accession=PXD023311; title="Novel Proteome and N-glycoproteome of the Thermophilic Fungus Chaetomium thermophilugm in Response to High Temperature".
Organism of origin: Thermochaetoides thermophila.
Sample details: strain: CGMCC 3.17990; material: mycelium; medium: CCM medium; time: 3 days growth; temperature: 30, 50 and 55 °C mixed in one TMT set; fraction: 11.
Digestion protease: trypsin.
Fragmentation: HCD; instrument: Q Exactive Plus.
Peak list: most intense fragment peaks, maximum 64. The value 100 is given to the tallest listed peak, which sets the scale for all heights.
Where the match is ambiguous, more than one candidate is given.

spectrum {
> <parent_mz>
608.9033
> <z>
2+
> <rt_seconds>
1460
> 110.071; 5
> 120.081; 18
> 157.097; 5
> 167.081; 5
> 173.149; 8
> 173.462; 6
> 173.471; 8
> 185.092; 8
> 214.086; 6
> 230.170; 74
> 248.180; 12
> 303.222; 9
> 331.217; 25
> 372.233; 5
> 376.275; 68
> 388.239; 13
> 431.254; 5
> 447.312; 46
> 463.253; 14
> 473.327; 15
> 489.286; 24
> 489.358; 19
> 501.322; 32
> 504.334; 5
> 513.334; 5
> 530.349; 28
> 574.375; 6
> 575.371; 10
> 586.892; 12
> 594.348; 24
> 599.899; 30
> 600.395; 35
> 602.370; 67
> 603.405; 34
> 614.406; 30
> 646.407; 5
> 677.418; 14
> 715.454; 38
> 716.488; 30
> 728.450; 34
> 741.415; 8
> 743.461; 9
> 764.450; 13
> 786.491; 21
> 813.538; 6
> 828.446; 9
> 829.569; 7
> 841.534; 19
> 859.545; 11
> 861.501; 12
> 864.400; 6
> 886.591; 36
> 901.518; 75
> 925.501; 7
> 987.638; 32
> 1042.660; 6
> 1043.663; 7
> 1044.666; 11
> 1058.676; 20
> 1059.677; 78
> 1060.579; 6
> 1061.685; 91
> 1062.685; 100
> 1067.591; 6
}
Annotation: 376.28 (y1), 489.36 (y2), 603.41 (y3), 716.49 (y4), 829.57 (y5), 886.59 (y6), 331.22 (b1), 388.24 (b2), 501.32 (b3), 614.41 (b4), 728.45 (b5), 841.53 (b6), 303.22 (a1), 473.33 (a3), 813.54 (a6), 599.90 (p-H2O(2+)), 600.40 (p-NH3(2+)), 230.17 (whole tag)
Best candidate: [+229.1629]-TGLLNLK[+229.1629], 0.99
Mods: a TMT 6/10/11-plex tag on the N-terminus and a TMT 6/10/11-plex tag on K7
Molecular formula: C50[13C]8H103N11[15N]2O14
Calculated monoisotopic mass: 1215.7957 Da
Share of listed intensity explained: 36%
Bond coverage: 6 of 6
From protein: Uncharacterized protein (CTHT_0014990, G0S1V7)
Residues the ladder does not order: none